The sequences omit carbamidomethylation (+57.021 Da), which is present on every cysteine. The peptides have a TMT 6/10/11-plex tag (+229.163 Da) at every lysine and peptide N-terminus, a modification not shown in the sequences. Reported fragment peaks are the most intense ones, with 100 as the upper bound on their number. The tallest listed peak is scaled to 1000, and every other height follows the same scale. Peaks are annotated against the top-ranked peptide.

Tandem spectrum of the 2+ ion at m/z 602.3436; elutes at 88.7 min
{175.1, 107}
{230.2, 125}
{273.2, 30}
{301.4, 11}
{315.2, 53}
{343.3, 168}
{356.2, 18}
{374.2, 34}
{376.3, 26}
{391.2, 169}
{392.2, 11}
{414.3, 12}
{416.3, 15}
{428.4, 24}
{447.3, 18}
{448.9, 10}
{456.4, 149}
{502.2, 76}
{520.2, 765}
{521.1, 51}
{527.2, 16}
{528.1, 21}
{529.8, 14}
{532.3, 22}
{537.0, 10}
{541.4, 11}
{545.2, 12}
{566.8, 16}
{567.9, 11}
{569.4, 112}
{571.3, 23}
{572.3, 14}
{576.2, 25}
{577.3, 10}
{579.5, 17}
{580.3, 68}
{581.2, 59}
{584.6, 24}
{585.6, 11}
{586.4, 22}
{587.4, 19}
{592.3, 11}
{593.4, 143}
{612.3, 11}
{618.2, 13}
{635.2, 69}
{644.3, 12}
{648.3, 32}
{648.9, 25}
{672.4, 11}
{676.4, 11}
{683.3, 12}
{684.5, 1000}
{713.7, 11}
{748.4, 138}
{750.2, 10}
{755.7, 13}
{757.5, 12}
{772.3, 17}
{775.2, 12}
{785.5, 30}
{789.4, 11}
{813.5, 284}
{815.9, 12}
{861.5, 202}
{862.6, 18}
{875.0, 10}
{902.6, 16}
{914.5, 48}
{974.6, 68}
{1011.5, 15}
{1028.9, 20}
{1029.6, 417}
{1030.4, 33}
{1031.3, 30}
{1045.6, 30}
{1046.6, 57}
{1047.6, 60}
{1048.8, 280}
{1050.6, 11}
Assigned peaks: y1 +R 175.1, y3 +TD 391.2, y4 +E 520.2, y5 +D 635.2, y6 +L 748.4, y7 +I 861.5, b1 +L 343.3, b2 +I 456.4, b3 +L 569.4, b4 +D 684.5, b5 +E 813.5, b6 +T 914.5, b7 +D 1029.6, y2-NH3 273.2, y3-NH3 374.2, y4-H2O 502.2, a1 315.2, a2 428.4, a5 785.5, prec-H2O^2+ 593.4, y3 13C 392.2, y4 13C 521.1, y7 13C 862.6, b7 13C 1030.4
Possible sequences:
#1 LILDETDR (prob. 99%)
Mass error: +1.4 ppm | Bond coverage: 7 of 7 | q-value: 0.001 | Protein's organism: Paratrimastix pyriformis | Neutral mass: 1202.673 Da | Stretches of unproven order: none

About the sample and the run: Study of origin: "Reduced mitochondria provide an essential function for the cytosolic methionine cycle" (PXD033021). Taxonomy: Paratrimastix pyriformis. Protein digestion was performed with trypsin. Fragmentation by CID; spectra measured on Orbitrap Fusion. MS2 resolution: low (0.5 m/z tolerance).